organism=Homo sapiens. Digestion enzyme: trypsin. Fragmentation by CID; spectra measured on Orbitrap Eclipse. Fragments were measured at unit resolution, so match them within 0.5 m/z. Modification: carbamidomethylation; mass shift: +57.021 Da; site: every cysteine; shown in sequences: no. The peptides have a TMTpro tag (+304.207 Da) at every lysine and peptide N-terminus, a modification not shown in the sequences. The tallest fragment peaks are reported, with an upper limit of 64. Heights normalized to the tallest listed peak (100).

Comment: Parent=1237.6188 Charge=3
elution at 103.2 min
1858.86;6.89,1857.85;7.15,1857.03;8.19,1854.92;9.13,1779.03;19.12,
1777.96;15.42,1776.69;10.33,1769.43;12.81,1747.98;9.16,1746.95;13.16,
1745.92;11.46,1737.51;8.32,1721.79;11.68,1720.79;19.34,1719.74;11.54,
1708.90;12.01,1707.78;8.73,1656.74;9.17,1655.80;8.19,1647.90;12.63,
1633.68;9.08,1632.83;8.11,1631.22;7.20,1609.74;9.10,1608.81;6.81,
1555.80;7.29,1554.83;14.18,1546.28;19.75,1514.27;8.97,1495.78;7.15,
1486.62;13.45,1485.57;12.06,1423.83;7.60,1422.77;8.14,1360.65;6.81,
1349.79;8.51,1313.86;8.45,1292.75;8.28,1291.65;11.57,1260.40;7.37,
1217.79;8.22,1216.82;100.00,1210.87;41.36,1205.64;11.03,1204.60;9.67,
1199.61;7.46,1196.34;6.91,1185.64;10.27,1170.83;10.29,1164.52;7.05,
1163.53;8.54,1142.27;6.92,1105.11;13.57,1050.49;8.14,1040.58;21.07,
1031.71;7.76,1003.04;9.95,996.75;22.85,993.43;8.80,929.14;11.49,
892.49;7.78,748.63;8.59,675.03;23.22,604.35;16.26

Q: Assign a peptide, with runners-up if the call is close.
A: LADQCTGLQGFLVFHSFGGGTGSGFTSLLM(+15.99)ER [0.99]

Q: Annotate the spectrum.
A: 604.35 -> b_3, 892.49 -> b_5, 929.14 -> y_18++, 993.43 -> b_6, 996.75 -> b_15++, 1050.49 -> b_7, 1142.27 -> b_18++, 1163.53 -> b_8, 1164.52 -> b_8 iso1, 1170.83 -> b_19++, 1210.87 -> y_23++, 1291.65 -> b_9, 1292.75 -> b_9 iso1, 1485.57 -> y_15, 1486.62 -> y_15 iso1, 1495.78 -> b_11, 1608.81 -> b_12, 1631.22 -> b_29++, 1632.83 -> y_16, 1633.68 -> y_16 iso1, 1707.78 -> b_13, 1719.74 -> y_17, 1854.92 -> b_14, 1857.03 -> y_18, 1857.85 -> y_18 iso1

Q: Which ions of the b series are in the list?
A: b3, b5, b6, b7, b8, b9, b11, b12, b13, b14, b15, b18, b19 and b29.

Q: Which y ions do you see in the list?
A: y15, y16, y17, y18 and y23.